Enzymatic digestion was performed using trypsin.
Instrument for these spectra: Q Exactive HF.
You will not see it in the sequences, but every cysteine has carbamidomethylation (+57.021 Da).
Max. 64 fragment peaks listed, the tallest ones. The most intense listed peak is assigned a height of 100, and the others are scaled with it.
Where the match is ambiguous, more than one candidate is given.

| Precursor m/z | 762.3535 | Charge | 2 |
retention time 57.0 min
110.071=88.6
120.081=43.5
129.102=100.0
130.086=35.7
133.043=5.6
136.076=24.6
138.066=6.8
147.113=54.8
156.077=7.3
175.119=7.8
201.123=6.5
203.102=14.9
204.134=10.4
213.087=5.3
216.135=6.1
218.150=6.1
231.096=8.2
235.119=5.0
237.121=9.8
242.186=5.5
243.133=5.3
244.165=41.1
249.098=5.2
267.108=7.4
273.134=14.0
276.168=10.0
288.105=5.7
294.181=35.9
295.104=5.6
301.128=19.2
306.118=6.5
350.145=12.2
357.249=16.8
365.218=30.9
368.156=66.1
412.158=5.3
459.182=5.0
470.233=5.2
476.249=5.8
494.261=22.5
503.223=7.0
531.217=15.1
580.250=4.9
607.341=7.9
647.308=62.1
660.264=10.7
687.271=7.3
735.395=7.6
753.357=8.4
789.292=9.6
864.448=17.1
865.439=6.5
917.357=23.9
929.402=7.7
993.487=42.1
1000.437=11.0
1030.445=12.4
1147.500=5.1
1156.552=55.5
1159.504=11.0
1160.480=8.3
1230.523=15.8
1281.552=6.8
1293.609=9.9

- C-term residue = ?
  Lysine, K.

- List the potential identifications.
  TEHYEEQIEAFK
Assignment confidence: 99%
Next best: none found

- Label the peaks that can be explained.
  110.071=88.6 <imm(H)>
120.081=43.5 <imm(F)>
129.102=100.0 <y1-18>
130.086=35.7 <y1-17>
133.043=5.6 <?>
136.076=24.6 <imm(Y)>
138.066=6.8 <?>
147.113=54.8 <y1>
156.077=7.3 <?>
175.119=7.8 <?>
201.123=6.5 <?>
203.102=14.9 <a2>
204.134=10.4 <?>
213.087=5.3 <b2-18>
216.135=6.1 <?>
218.150=6.1 <?>
231.096=8.2 <b2>
235.119=5.0 <?>
237.121=9.8 <?>
242.186=5.5 <?>
243.133=5.3 <internal IE>
244.165=41.1 <?>
249.098=5.2 <internal EH-18>
267.108=7.4 <internal EH>
273.134=14.0 <internal HY-28>
276.168=10.0 <y2-18>
288.105=5.7 <?>
294.181=35.9 <y2>
295.104=5.6 <?>
301.128=19.2 <internal HY>
306.118=6.5 <?>
350.145=12.2 <b3-18>
357.249=16.8 <?>
365.218=30.9 <y3>
368.156=66.1 <b3>
412.158=5.3 <?>
459.182=5.0 <b7^2+>
470.233=5.2 <?>
476.249=5.8 <y4-18>
494.261=22.5 <y4>
503.223=7.0 <a4>
531.217=15.1 <b4>
580.250=4.9 <b9^2+>
607.341=7.9 <y5>
647.308=62.1 <y10^2+>
660.264=10.7 <b5>
687.271=7.3 <?>
735.395=7.6 <y6>
753.357=8.4 <precursor-18^2+>
789.292=9.6 <b6>
864.448=17.1 <y7>
865.439=6.5 <?>
917.357=23.9 <b7>
929.402=7.7 <?>
993.487=42.1 <y8>
1000.437=11.0 <?>
1030.445=12.4 <b8>
1147.500=5.1 <?>
1156.552=55.5 <y9>
1159.504=11.0 <b9>
1160.480=8.3 <?>
1230.523=15.8 <b10>
1281.552=6.8 <?>
1293.609=9.9 <y10>

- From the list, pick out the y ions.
  y1, y2, y3, y4, y5, y6, y7, y8, y9 and y10.

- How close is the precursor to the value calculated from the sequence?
  m/z calculated: 762.3543. Resulting error: -1.0 ppm.